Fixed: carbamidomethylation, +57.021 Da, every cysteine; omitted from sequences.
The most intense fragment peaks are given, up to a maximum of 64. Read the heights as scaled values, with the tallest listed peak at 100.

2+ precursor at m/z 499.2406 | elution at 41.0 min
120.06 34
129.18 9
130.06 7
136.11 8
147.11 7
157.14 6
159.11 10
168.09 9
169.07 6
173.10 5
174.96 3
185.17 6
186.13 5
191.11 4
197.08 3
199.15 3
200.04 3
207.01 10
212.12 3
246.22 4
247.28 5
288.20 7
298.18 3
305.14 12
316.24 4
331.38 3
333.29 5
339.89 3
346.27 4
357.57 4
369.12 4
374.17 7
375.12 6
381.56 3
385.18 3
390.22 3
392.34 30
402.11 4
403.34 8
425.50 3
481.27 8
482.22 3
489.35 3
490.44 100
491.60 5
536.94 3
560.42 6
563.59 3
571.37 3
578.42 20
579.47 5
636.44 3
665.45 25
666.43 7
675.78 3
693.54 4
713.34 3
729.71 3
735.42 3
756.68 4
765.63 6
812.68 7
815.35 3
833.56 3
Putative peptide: QGFSWSGTK 99%
Elemental formula: C45H64N12O14
Monoisotopic mass: 996.4665 Da
Precursor mass error: +0.2 ppm
Explained intensity: 59%
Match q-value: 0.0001
Peak assignments: 490.44 precursor-H2O++; 120.06 imm F; 392.34 y4+; 665.45 y6+; 578.42 y5+; 305.14 y3+ or a3+; 159.11 imm W; 129.18 y1-H2O+; 168.09 b2-H2O+; 403.34 b4-NH3+; 147.11 y1+; 666.43 y6+ iso1; 560.42 y5-H2O+; 579.47 y5+ iso1; 316.24 b3-NH3+; 693.54 b6+; 833.56 b8-H2O+

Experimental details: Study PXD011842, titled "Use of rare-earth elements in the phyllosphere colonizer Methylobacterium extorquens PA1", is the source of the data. The sample originates from Methylorubrum extorquens PA1. Experimental condition: strain: PA1; material: bacterial cells. The proteins were cleaved with trypsin. The measurements used Orbitrap Fusion as the mass spectrometer and HCD for fragmentation. The fragment scans are low resolution (about ±0.5 m/z).